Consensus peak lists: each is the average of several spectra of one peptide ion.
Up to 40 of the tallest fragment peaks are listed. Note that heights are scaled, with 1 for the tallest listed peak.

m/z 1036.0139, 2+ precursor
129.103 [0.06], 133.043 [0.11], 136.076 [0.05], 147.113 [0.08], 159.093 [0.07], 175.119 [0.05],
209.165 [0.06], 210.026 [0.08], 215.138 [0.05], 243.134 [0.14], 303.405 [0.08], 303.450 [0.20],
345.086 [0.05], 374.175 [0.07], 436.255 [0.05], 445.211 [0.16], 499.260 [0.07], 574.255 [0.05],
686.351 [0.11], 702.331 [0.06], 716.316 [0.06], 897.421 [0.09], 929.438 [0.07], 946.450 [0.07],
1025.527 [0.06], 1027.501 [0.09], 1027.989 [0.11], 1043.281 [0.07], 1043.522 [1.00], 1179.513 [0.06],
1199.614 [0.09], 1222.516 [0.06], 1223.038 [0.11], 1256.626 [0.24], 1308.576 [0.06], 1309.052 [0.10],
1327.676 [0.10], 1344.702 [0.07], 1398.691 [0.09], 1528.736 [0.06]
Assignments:
129.103  y1-H2O
136.076  immonium Y
147.113  y1
159.093  immonium W
215.138  a2
243.134  b2
374.175  b3
436.255  y3
445.211  b4
686.351  y5
929.438  b10
946.450  y7
1027.501  prec-NH3++
1027.989  prec-NH3++ isotope
1043.522  y8
1199.614  y10
1256.626  y11
1327.676  y12
1398.691  y13
Ranked matches: {"LEMAVEAAGGVPPYSYVW[Trp->Kynurenin]K": "99%"}
Modified residues: oxidation to kynurenine on W18
Elemental formula: C96H143N21O28S
Theoretical neutral mass: 2070.0132 Da
Residues the ladder does not order: L1-E2, V5-E6, P13-Y14, S15-Y16, V17-W18

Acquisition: The sample comes from Escherichia coli. Fragmentation type: HCD.